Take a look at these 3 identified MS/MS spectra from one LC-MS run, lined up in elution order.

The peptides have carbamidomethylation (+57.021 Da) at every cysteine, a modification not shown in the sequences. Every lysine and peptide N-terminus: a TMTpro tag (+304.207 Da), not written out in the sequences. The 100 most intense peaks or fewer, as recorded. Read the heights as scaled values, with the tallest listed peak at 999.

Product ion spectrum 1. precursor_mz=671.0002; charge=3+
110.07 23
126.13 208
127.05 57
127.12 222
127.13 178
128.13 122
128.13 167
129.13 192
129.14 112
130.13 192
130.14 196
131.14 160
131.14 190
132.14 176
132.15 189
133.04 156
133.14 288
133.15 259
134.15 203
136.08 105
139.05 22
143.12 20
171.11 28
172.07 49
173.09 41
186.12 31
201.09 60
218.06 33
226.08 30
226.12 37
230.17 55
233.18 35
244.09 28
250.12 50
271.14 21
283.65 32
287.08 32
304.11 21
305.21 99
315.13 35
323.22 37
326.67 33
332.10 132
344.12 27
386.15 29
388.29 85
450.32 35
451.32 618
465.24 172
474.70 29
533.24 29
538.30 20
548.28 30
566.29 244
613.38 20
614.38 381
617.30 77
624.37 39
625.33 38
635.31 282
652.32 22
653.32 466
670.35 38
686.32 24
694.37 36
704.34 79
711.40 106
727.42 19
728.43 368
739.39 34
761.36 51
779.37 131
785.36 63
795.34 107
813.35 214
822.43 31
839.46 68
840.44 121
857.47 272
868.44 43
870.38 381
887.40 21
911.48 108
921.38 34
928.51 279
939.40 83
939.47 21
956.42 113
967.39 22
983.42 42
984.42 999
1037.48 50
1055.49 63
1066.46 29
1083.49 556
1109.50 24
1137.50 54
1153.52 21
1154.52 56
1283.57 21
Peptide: CTSCGNVAENYK
Conf.: 99%
Peak annotations: 126.13 (reporter ion); 127.12 (reporter ion); 127.13 (reporter ion); 128.13 (reporter ion); 128.13 (reporter ion); 129.13 (reporter ion); 129.14 (reporter ion); 130.13 (reporter ion); 130.14 (reporter ion); 131.14 (reporter ion); 131.14 (reporter ion); 132.14 (reporter ion); 132.15 (reporter ion); 133.04 (imm C(cam)); 133.14 (reporter ion); 133.15 (reporter ion); 134.15 (reporter ion); 136.08 (imm Y); 143.12 (VA-CO internal); 171.11 (VA internal); 172.07 (GN internal); 173.09 (AE-CO internal); 201.09 (AE internal); 218.06 (CG internal); 226.08 (EN-H2O internal); 244.09 (EN internal); 271.14 (GNV internal); 305.21 (cleaved tag); 315.13 (AEN internal); 332.10 (CGN internal); 451.32 (y1); 465.24 (b1); 538.30 (a2); 548.28 (b2-H2O); 566.29 (b2); 614.38 (y2); 625.33 (a3); 635.31 (b3-H2O); 653.32 (b3); 711.40 (y3-NH3); 728.43 (y3); 785.36 (a4); 795.34 (b4-H2O); 813.35 (b4); 839.46 (y4-H2O); 840.44 (y4-NH3); 857.47 (y4); 870.38 (b5); 911.48 (y5-NH3); 928.51 (y5); 956.42 (a6); 967.39 (b6-NH3); 984.42 (b6); 1055.49 (a7); 1066.46 (b7-NH3); 1083.49 (b7); 1137.50 (b8-NH3); 1154.52 (b8); 1283.57 (b9)

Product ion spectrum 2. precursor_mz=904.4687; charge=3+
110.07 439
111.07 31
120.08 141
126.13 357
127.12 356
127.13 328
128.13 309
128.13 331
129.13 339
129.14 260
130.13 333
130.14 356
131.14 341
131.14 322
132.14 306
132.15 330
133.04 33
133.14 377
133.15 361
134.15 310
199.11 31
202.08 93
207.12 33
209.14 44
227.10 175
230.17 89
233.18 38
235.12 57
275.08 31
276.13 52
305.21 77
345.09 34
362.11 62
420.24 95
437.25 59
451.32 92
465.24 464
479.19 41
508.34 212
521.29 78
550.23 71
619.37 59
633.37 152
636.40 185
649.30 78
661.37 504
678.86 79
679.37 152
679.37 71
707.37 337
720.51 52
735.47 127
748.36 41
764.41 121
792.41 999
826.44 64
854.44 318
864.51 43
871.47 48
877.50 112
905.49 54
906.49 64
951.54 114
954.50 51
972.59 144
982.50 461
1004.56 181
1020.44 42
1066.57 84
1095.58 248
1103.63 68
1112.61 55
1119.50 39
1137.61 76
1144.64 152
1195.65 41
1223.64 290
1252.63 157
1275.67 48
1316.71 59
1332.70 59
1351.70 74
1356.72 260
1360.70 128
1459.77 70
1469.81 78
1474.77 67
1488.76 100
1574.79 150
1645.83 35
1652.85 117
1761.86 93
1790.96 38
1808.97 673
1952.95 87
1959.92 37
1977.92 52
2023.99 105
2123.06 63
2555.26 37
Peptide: DTWFQLQHVDADSEVQGK
Conf.: 99%
Peak annotations: 110.07 (imm H); 111.07 (imm H iso1); 120.08 (imm F); 126.13 (reporter ion); 127.12 (reporter ion); 127.13 (reporter ion); 128.13 (reporter ion); 128.13 (reporter ion); 129.13 (reporter ion); 129.14 (reporter ion); 130.13 (reporter ion); 130.14 (reporter ion); 131.14 (reporter ion); 131.14 (reporter ion); 132.14 (reporter ion); 132.15 (reporter ion); 133.14 (reporter ion); 133.15 (reporter ion); 134.15 (reporter ion); 305.21 (cleaved tag); 420.24 (b1); 451.32 (y1); 508.34 (y2); 521.29 (b2); 619.37 (y3-NH3); 636.40 (y3); 707.37 (b3); 735.47 (y4); 826.44 (a4); 854.44 (b4); 864.51 (y5); 951.54 (y6); 954.50 (a5); 982.50 (b5); 1066.57 (y7); 1095.58 (b6); 1137.61 (y8); 1195.65 (a7); 1223.64 (b7); 1252.63 (y9); 1332.70 (a8); 1351.70 (y10); 1360.70 (b8); 1459.77 (b9); 1488.76 (y11); 1574.79 (b10); 1645.83 (b11); 1959.92 (b14-NH3)

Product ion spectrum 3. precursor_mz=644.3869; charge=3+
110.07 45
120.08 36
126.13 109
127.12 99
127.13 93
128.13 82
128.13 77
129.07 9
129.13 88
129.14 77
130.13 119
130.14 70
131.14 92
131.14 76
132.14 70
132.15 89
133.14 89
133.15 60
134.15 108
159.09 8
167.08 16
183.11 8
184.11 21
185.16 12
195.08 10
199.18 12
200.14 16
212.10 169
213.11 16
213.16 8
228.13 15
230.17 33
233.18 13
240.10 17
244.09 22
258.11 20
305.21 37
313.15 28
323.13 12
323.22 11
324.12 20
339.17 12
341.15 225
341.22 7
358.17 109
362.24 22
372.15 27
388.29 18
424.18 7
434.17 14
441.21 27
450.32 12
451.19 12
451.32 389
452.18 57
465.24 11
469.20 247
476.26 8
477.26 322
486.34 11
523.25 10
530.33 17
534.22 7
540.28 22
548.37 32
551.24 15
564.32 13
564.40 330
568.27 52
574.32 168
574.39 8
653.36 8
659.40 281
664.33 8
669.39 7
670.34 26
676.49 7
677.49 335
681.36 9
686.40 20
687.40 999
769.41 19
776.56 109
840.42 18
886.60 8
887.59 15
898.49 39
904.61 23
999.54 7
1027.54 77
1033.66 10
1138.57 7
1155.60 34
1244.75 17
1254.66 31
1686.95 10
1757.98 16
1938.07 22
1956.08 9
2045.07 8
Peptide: GDPIPNEQVLIK
Conf.: 99%
Peak annotations: 126.13 (reporter ion); 127.12 (reporter ion); 127.13 (reporter ion); 128.13 (reporter ion); 128.13 (reporter ion); 129.13 (reporter ion); 129.14 (reporter ion); 130.13 (reporter ion); 130.14 (reporter ion); 131.14 (reporter ion); 131.14 (reporter ion); 132.14 (reporter ion); 132.15 (reporter ion); 133.14 (reporter ion); 133.15 (reporter ion); 134.15 (reporter ion); 184.11 (PN-CO internal); 185.16 (VL-CO internal); 200.14 (QV-CO internal); 212.10 (PN internal); 213.11 (PN internal iso1); 213.16 (VL internal); 228.13 (QV internal); 240.10 (EQ-H2O internal); 244.09 (NE internal); 258.11 (EQ internal); 305.21 (cleaved tag); 323.13 (PNE-H2O internal); 341.15 (PNE internal); 341.22 (QVL internal); 362.24 (b1); 372.15 (NEQ internal); 451.32 (y1); 469.20 (PNEQ internal); 477.26 (b2); 564.40 (y2); 568.27 (PNEQV internal); 574.32 (b3); 659.40 (a4); 669.39 (b4-H2O); 677.49 (y3); 681.36 (PNEQVL internal); 687.40 (b4); 776.56 (y4); 887.59 (y5-NH3); 898.49 (b6); 904.61 (y5); 999.54 (a7); 1027.54 (b7); 1033.66 (y6); 1138.57 (b8-NH3); 1155.60 (b8); 1244.75 (y8); 1254.66 (b9)

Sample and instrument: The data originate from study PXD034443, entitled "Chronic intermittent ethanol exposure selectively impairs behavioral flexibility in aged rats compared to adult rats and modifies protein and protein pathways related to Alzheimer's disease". Sample from Rattus norvegicus. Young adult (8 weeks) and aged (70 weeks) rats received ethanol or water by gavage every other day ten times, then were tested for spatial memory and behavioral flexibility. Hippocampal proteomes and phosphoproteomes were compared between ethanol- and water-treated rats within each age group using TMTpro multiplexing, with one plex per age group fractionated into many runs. Conditions of this sample: material: hippocampus; time: young adult (8 weeks old at start); tmt mix: ethanol gavage and water gavage rats; fraction: 23. The peptides come from proteins digested with trypsin. Tandem mass spectra were obtained on Q Exactive HF.